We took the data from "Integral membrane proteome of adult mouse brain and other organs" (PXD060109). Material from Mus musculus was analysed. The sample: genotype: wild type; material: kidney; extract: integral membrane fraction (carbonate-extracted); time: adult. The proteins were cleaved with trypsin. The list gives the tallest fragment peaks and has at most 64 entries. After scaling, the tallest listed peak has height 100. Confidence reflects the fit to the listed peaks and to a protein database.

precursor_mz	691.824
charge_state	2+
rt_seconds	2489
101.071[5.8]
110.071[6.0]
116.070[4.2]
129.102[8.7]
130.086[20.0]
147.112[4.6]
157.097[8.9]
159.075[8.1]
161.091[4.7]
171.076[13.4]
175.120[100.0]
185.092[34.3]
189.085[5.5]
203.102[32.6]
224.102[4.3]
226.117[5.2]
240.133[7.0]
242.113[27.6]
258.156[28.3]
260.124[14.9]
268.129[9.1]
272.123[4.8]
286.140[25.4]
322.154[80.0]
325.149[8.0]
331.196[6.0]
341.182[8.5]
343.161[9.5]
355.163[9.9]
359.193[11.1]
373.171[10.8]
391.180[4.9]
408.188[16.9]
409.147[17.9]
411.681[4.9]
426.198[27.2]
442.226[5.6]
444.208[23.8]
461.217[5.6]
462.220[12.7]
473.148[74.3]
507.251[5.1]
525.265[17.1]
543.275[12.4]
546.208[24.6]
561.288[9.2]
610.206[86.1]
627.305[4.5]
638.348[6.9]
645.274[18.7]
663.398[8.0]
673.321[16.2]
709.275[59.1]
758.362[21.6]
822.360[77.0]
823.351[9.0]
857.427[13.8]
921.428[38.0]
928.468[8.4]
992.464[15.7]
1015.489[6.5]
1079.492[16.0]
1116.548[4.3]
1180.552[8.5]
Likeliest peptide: TTTSAVIVHC[Trioxidation]M[Oxidation]R
Confidence: 90%
Molecular formula: C54H95N17O21S2
Explained intensity: 80%
Bonds covered: 10 of 11
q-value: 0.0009
Measured neutral mass: 1381.633 Da
Residues whose order the peaks leave open: none
Identified fragments: 110.071 (H immonium), 159.075 (int SA), 161.091 (int TS-CO), 171.076 (int TS-H2O), 175.120 (y1), 185.092 (b2-H2O), 189.085 (int TS), 203.102 (b2), 242.113 (int TSA-H2O), 258.156 (y2-CH4SO), 260.124 (int TSA), 286.140 (b3-H2O), 322.154 (y2), 359.193 (int TSAV), 373.171 (b4-H2O), 391.180 (b4), 409.147 (y3-CH4SO), 411.681 (y6++), 444.208 (b5-H2O), 461.217 (y7++), 462.220 (b5), 473.148 (y3), 543.275 (b6-H2O), 546.208 (y4-CH4SO), 561.288 (b6), 610.206 (y4), 645.274 (y5-CH4SO), 709.275 (y5), 758.362 (y6-CH4SO), 822.360 (y6), 857.427 (y7-CH4SO), 921.428 (y7), 928.468 (y8-CH4SO), 992.464 (y8), 1079.492 (y9), 1116.548 (y10-CH4SO), 1180.552 (y10)